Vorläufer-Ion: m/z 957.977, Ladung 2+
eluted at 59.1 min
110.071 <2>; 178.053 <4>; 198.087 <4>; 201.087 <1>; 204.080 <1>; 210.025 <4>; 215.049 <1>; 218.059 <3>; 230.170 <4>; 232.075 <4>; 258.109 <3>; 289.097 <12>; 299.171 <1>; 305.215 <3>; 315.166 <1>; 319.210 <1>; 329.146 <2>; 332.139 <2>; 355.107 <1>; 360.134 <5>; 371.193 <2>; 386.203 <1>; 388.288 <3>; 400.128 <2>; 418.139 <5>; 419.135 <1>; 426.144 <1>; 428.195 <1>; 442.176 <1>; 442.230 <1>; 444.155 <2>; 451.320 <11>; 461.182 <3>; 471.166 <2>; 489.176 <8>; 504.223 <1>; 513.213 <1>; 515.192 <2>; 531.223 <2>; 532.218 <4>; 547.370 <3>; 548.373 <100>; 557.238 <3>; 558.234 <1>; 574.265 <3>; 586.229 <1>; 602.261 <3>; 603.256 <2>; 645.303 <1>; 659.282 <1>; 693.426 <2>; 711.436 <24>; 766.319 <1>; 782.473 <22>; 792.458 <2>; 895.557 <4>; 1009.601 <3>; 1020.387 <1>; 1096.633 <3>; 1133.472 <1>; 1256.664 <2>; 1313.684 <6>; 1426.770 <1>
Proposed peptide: AC[Carbamidomethyl]GAEIGC[Carbamidomethyl]SNIAYPK[TMTpro] [0.99]
Mods: carbamidomethylation on C2, carbamidomethylation on C8 and a TMTpro tag on K15
Theoretical neutral mass: 1913.9300 Da
Explained intensity: 81%
Organism: Mus musculus
Measured neutral mass: 1913.939 Da
Annotation:
201.087: int(AE)
204.080: a2
218.059: int(C[Carbamidomethyl]G)
232.075: b2
258.109: int(GAE)
289.097: b3
299.171: int(NIA)
305.215: intact tag
315.166: int(SNI)
332.139: a4
360.134: b4
371.193: int(GAEI)
386.203: int(SNIA)
418.139: int(C[Carbamidomethyl]GAE)
419.135: int(GC[Carbamidomethyl]SN)
451.320: y1
461.182: a5
471.166: b5-H2O
489.176: b5
548.373: y2
574.265: a6
602.261: b6
659.282: b7
693.426: y3-H2O
711.436: y3
782.473: y4
895.557: y5
1009.601: y6
1020.387: b10
1096.633: y7
1133.472: b11
1256.664: y8
1313.684: y9
1426.770: y10

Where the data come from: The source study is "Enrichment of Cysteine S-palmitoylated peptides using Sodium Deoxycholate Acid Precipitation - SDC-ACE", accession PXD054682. The study covers Acyrthosiphon pisum and Mus musculus. The study introduces SDC-ACE, an enrichment method for S-palmitoylated peptides based on their co-precipitation with sodium deoxycholate under acidic conditions. It is applied to mouse brain, to six mouse tissues compared by TMTpro labelling, and to brains of diabetic db/db mice versus wild type. Conditions of this sample: material: tissue membrane protein fraction (pooled TMT mix of six tissues); tmt channels: kidney, heart, brain, liver, brown adipose tissue, white adipose tissue (2 replicates each), tissue mixture; extract: SDC-ACE enriched de-palmitoylated peptides; method: TMTpro labelling, high pH RP fractionation, Orbitrap Exploris 480, HCD; fraction: high pH fraction 05. Enzyme: trypsin. Precursor fragmentation: HCD.